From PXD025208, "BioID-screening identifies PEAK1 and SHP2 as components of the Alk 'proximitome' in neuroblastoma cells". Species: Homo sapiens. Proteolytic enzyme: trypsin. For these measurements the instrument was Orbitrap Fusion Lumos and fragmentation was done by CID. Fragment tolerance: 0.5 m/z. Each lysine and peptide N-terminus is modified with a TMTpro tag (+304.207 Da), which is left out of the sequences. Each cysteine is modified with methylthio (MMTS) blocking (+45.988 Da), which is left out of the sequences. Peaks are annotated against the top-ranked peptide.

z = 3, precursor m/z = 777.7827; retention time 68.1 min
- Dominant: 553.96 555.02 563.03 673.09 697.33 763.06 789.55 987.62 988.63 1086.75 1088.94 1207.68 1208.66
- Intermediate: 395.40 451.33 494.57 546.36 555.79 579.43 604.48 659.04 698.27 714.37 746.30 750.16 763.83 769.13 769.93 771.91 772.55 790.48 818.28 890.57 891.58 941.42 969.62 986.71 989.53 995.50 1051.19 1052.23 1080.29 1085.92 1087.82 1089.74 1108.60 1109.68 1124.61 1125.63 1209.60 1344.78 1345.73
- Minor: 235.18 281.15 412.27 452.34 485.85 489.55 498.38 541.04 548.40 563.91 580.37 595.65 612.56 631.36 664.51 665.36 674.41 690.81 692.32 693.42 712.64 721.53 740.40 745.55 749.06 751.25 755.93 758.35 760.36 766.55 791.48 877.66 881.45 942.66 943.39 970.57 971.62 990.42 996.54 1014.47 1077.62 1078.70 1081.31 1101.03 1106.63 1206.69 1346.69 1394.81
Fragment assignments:
395.40	y4²⁺
451.33	y1
452.34	y1 M+1
494.57	y6²⁺
555.02	b8²⁺
563.03	y7²⁺
579.43	y2
580.37	y2 M+1
612.56	y8²⁺
673.09	b10²⁺
674.41	y3-H2O
697.33	b4
698.27	b4 M+1
721.53	b11²⁺
763.06	b12-H2O²⁺
789.55	y4
790.48	y4 M+1
881.45	b6
890.57	y5
941.42	b15²⁺
969.62	y6-H2O
987.62	y6
988.63	y6 M+1
995.50	b7
996.54	b7 M+1
1106.63	y7-H2O
1108.60	b8
1109.68	b8 M+1
1124.61	y7
1125.63	y7 M+1
1207.68	b9
1208.66	b9 M+1
1344.78	b10
1345.73	b10 M+1
First choice: GSTFPSNLVHPTPLQK (almost certain)
Theoretical neutral mass: 2330.3244 Da
Precursor mass error: +0.8 ppm
Bond coverage: 10 of 15
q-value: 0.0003
Protein match: Autophagy-related protein 2 homolog B (ATG2B, Q96BY7)
Protein's organism: Homo sapiens
Neutral mass: 2330.326 Da